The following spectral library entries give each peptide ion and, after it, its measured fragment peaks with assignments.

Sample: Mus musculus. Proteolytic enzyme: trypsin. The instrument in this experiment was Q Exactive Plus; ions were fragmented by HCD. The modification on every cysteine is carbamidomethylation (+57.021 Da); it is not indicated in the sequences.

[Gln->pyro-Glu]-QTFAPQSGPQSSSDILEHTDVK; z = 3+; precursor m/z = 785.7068
183.149 23
226.118 97 int PQ
246.181 72 y2
303.177 42
313.151 40 int PQS
314.151 66
332.160 20 a3
342.144 86 b3-18
352.161 19
360.156 80 b3
370.172 21 int PQSG
431.191 18 b4
462.257 29 y4
599.317 48 y5
642.312 32
696.873 19
728.364 43 y6
728.877 45
778.882 21
806.896 20 y15^2+
831.372 22
840.378 33
841.432 53 y7
841.902 19 y16-17^2+
850.408 36 y16^2+
894.452 27
941.456 21
945.456 26
953.960 20 y18-18^2+
954.473 34
962.963 100 y18^2+
971.399 31
1050.540 35
1051.551 36 y9-18
1137.570 36
1138.572 62 y10-18
1156.582 24 y10
1243.612 31 y11
1330.642 50 y12
1699.809 25 y16
Match probability: 0.99

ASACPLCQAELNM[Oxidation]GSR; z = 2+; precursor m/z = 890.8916
129.102 13
133.043 71 immonium C(cam)
136.075 24
138.055 42
175.119 32 y1
183.149 21
201.123 11
204.086 40
211.143 11
212.102 36 b3-18
223.155 10
247.139 47
274.090 23
299.134 13
371.171 49
390.143 23 b4
444.292 12
580.251 25 y5
629.335 12 y6-64
632.294 23
664.832 10
693.331 35 y6
696.323 29 y12^2+
812.391 12
822.375 35 y7
828.429 30
829.414 34 y8-64
844.375 77
893.415 38 y8
957.479 24 y9-64
1021.472 37 y9
1030.483 47
1117.498 46 y10-64
1130.557 11
1181.498 51 y10
1216.580 12
1217.580 13
1295.575 10
1327.647 100 y12-64
1391.643 90 y12
Match probability: 0.99

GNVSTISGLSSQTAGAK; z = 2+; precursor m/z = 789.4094
126.055 30
127.039 21
138.055 61
144.065 6
145.049 17
147.112 6 y1
155.045 8 b2-17
163.060 17
168.065 30
172.071 52 b2
186.076 16
204.086 68
226.118 7
243.145 9 a3
271.139 23 b3
275.171 11 y3
325.114 6
346.208 10 y4
358.171 8 b4
366.139 10
396.188 6
406.172 8
424.180 7
441.208 7 b5-18
447.256 16 y5
537.266 8
554.292 7 b6-18
662.344 18 y7
749.377 42 y8
765.369 7
862.461 14 y9
878.453 6
919.482 48 y10
988.499 6 y11-18
1006.514 100 y11
1119.599 30 y12
1148.562 17
1220.645 19 y13
1307.681 21 y14
1351.647 93
Match probability: 0.99

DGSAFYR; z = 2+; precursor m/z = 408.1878
60.045 11 immonium S
70.066 36
72.081 55
74.060 9
84.045 11
84.081 41
86.097 100
88.040 14 a1
102.055 9
110.071 13
120.081 16 immonium F
129.102 27
130.086 13
131.081 8
136.075 42 immonium Y
145.060 13 a2
147.112 25
173.055 14 b2
173.128 31
175.118 35 y1
199.180 11
201.123 15
214.081 6
215.138 12
235.121 6
242.077 8 b3-18
310.679 6
338.182 13 y2
381.223 10
384.260 8
416.260 10
485.249 31 y3
487.298 14
490.251 7
556.286 18 y4
572.350 16
588.319 7
620.350 11
643.318 8 y5
701.399 7
Match probability: 0.99

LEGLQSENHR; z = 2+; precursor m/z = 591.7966
84.045 14 immonium E-18
84.081 39
86.097 98 immonium L/I
102.055 24 immonium E
129.102 69
130.086 24
143.118 13
147.113 84
175.119 35 y1
185.055 14
203.066 16
215.139 51 a2
240.134 16
243.133 45 b2
248.160 24
258.145 28
260.087 21
260.196 91
276.155 34
298.176 26
300.155 40 b3
314.098 83
332.108 100
338.183 18
371.228 14
389.238 45
426.221 13 y3
470.732 20 y8^2+
476.271 48
542.721 71
569.264 31
573.282 18
574.274 19
642.293 48 y5
697.327 20
770.351 55 y6
811.367 47
827.352 43
940.458 52 y8
987.381 43
Match probability: 0.99